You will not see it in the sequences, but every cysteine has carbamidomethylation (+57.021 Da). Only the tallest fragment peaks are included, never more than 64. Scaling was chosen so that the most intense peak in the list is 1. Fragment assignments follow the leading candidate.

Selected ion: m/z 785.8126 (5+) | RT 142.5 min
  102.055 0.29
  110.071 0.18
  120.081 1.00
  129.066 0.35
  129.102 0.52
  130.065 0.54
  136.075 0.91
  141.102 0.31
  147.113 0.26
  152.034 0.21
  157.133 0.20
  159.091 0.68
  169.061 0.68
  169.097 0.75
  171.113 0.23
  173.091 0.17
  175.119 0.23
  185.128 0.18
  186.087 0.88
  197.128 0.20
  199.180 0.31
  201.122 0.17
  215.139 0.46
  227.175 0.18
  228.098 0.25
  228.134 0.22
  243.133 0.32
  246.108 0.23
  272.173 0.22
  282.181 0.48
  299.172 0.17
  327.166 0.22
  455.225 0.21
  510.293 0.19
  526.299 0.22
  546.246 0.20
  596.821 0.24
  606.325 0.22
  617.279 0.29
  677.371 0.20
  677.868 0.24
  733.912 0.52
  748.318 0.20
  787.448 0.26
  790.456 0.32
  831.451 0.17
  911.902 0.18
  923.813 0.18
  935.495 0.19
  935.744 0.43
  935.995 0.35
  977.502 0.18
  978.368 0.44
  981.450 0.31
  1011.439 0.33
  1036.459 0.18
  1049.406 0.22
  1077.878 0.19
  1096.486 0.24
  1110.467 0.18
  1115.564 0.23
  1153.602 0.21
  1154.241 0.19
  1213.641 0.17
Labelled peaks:
102.055	E immonium
110.071	H immonium
129.102	y_1-H2O
136.075	Y immonium
147.113	y_1
159.091	W immonium
169.061	b_2-NH3
186.087	b_2
282.181	internal PAI
510.293	internal PAIID
526.299	y_4
677.371	y_12^2+
677.868	y_12^2+ 13C
733.912	y_13^2+
790.456	y_14^2+
977.502	y_25^3+
1115.564	y_29^3+
Best candidate: GQPAIIDGELYNEVKVEESSWLIEDGKVVTVHLEK at M+1, toss-up, 55%
Observed mass: 3924.027 Da (M+1 peak)

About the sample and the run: The sample is from Homo sapiens. Sample details: strain: primary erythroid progenitor (CFU-E) cells; material: whole cell lysate; clinical group: healthy donor; treatment: unstimulated, growth factor deprived; method: label-free LC-MS/MS, Q Exactive. The enzyme used for digestion was trypsin. Note that fragmentation was by HCD.